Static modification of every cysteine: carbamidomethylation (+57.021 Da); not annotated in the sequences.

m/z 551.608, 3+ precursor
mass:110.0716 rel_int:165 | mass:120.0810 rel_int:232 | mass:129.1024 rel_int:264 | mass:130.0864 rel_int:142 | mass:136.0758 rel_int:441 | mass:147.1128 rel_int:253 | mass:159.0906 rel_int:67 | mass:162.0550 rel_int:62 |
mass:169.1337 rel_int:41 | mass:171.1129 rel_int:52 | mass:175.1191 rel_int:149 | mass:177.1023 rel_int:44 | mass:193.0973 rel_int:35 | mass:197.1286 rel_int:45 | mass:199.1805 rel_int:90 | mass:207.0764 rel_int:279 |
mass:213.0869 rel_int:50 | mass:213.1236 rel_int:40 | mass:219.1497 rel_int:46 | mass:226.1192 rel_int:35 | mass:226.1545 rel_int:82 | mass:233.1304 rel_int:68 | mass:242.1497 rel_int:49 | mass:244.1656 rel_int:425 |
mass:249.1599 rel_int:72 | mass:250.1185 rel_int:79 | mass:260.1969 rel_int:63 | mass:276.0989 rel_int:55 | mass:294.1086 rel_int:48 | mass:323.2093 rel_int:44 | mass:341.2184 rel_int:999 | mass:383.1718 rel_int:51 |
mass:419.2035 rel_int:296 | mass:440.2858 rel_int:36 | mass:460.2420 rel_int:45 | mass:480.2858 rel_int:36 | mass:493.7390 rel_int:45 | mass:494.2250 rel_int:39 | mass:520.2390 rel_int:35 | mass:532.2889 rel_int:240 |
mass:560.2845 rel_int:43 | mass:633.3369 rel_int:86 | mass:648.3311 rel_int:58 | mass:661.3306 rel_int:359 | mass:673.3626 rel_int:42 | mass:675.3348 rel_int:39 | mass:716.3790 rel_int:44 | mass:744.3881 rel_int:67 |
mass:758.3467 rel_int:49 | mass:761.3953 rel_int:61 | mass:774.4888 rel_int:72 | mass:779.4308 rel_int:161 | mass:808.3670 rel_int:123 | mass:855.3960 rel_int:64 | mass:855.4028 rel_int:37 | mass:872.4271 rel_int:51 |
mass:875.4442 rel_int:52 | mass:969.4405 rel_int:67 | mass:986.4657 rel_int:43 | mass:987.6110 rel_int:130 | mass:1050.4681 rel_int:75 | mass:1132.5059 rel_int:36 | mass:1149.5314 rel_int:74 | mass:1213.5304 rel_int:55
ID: RFDLEM[+15.9949]QNYVPPK, confident, 99%
PTMs: oxidation on M6
Elemental formula: C74H113N19O22S
Monoisotopic mass: 1651.8028 Da
Matched intensity: 62%
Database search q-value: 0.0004
Neutral mass: 1651.802 Da
Labelled peaks:
ion	m/z
y1+ +K	147.11
y2+ +P	244.17
y3+ +P	341.22
y3++	171.11
y4+ +V	440.29
b3+ +RFD	419.20
b4+ +L	532.29
b5+ +E	661.33
b6+ +M[+15.9949]	808.37
b8+ +QN	1050.47
b9+ +Y	1213.53
y1-H2O+	129.10
y1-NH3+	130.09
y2-H2O+	226.15
y3-H2O+	323.21
b7-CH4SO+	872.43
b8-CH4SO+	986.47
b9-CH4SO+	1149.53
a5+	633.34
internal VP-CO	169.13
internal VP	197.13
internal M[+15.9949]Q	276.10
F immonium	120.08
Y immonium	136.08

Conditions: The study covers Spodoptera frugiperda and Trichoplusia ni. Sample conditions: strain: Sf21; material: cells; extract: tryptic peptides, high pH reversed-phase prefractionated; method: MaxQuant Andromeda peak list, HCD FTMS. Enzyme: trypsin. The software merged each recognised isotope cluster into one peak at charge 1.